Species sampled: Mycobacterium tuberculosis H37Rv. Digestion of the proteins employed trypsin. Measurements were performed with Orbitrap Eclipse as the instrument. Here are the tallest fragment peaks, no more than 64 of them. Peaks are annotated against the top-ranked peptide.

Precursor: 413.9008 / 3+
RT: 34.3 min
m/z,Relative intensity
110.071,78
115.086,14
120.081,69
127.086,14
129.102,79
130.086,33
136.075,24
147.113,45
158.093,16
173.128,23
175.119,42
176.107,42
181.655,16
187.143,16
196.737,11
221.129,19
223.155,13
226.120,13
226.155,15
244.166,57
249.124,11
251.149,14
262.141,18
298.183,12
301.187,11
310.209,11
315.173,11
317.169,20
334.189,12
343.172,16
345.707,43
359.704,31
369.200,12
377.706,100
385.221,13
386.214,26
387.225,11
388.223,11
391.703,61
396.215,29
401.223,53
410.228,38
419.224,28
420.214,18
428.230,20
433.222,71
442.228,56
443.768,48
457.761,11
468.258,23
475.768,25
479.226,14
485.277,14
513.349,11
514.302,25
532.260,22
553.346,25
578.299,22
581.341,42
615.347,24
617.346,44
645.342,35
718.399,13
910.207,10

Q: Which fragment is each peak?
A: y1 +K = 147.113; y2 +P = 244.166; y5++ +HTL = 298.183; b3 +VRE = 385.221; b4 +M[Oxidation] = 532.260; b5 +L = 645.342; b6++ +H = 391.703; b7++ +T = 442.228; y1-H2O = 129.102; y1-NH3 = 130.086; y2-H2O = 226.155; b2-NH3++ = 120.081; b4-CH4SO = 468.258; b5-CH4SO = 581.341; b6-CH4SO = 718.399; b7-H2O++ = 433.222; a5 = 617.346; Imm-H = 110.071

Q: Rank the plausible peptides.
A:
* VREM[Oxidation]LHTLPK, probability 99%